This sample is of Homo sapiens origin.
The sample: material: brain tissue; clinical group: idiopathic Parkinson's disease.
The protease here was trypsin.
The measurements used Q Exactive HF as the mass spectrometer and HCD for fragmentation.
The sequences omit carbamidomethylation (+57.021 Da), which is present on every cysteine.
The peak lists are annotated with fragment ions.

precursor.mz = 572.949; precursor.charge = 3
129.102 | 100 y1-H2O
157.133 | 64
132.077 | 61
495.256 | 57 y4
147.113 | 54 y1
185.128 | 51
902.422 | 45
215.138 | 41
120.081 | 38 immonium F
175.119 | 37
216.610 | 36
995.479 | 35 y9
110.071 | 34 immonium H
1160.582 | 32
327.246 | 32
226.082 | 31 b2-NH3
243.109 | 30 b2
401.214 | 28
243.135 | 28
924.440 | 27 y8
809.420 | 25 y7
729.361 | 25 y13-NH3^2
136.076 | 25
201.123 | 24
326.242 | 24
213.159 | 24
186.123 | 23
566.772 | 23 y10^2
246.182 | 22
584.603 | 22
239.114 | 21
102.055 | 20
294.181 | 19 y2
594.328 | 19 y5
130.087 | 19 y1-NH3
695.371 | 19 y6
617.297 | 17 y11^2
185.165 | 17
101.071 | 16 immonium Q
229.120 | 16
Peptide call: NQQITHAN(+0.98)NTVSNFK
Probability: 90%
Next best: NQQITHANN(+0.98)TVSNFK 10%
Calculated mass: 1715.8227 Da; Source protein: Heat shock protein 105 kDa (HSPH1, Q92598); Protein positions: 54-68; Protein's organism: Homo sapiens; Precursor neutral mass: 1715.825 Da; Order taken from the database: N1-Q2, Q3-I4, S12-N13